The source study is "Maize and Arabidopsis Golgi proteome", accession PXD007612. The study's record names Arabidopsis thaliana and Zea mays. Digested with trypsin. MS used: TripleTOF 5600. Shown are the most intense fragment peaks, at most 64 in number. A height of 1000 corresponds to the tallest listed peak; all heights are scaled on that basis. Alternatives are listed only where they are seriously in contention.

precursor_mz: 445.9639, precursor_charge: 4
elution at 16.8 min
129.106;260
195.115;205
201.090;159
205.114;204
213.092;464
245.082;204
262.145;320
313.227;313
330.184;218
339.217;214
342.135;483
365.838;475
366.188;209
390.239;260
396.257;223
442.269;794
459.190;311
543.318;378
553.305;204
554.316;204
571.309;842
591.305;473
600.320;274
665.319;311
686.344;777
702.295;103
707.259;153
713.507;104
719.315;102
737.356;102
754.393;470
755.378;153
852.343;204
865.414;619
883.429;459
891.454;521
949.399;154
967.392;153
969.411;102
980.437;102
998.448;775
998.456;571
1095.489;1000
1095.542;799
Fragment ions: 262.145 is y2 +DK | 390.239 is y3 +K | 591.305 is y5 +SN | 754.393 is y6 +Y | 883.429 is y7 +E | 998.448 is y8 +D | 1095.489 is y9 +P | 365.838 is y9(3+) | 313.227 is b3 +KLA | 442.269 is b4 +E | 571.309 is b5 +E | 686.344 is b6 +D | 129.106 is y1-H2O | 737.356 is y6-NH3 | 865.414 is y7-H2O | 980.437 is y8-H2O | 553.305 is b5-H2O | 543.318 is a5 | 201.090 is internal AE | 213.092 is internal DP | 245.082 is internal ED | 330.184 is internal SNK | 342.135 is internal EDP
Assignment: KLAEEDPDEYSNKDK
Confidence: high
Not ruled out: n/a
Precursor error: +5.7 ppm | Share of listed intensity explained: 66% | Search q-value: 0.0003 | Observed mass: 1779.826 Da | Order not shown by the fragments: K1-A3, S11-N12, D14-K15